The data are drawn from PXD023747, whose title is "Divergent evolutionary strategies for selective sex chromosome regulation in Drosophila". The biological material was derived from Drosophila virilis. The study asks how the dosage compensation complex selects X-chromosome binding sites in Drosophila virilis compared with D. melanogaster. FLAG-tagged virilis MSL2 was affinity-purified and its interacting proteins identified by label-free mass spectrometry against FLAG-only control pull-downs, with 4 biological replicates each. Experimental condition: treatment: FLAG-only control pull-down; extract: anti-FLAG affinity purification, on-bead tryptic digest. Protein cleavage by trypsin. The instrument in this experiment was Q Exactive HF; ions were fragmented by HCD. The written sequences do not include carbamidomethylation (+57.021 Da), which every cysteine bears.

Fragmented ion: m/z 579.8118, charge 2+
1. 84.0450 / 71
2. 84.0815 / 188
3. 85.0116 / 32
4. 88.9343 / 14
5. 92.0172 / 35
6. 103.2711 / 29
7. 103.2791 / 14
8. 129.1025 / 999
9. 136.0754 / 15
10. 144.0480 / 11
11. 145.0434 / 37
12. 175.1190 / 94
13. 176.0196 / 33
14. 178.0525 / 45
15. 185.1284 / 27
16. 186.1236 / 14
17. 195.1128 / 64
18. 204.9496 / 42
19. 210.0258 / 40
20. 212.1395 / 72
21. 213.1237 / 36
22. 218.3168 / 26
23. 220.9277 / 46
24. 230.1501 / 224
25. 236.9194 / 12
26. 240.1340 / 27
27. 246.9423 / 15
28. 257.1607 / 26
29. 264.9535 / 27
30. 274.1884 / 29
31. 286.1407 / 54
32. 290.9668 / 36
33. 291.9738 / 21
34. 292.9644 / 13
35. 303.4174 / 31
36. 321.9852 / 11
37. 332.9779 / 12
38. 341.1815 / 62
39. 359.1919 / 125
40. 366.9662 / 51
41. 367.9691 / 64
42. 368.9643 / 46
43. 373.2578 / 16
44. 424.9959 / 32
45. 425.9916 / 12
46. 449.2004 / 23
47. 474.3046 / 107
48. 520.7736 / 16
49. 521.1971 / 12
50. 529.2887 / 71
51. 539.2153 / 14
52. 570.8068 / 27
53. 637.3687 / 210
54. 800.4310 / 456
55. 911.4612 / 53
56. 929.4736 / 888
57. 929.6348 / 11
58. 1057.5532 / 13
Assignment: TKEYYTVVR
Conf.: almost certain, 99%
Elemental formula: C53H83N13O16
Calculated mass: 1157.6081 Da
Precursor error: +0.8 ppm
Explained intensity: 58%
From protein: Uncharacterized protein, isoform A (Dvir\GJ14769, B4MEJ1)
Protein's organism: Drosophila virilis
Precursor neutral mass: 1157.609 Da
Order taken from the database: none
Annotated peaks: 84.0450 [imm E-H2O] | 84.0815 [imm K-NH3] | 136.0754 [imm Y] | 175.1190 [y1] | 212.1395 [b2-H2O] | 213.1237 [b2-NH3] | 230.1501 [b2] | 257.1607 [y2-NH3] | 274.1884 [y2] | 341.1815 [b3-H2O] | 359.1919 [b3] | 373.2578 [y3] | 474.3046 [y4] | 520.7736 [y8-NH3++] | 529.2887 [y8++] | 570.8068 [prec-H2O++] | 637.3687 [y5] | 800.4310 [y6] | 911.4612 [y7-H2O] | 929.4736 [y7]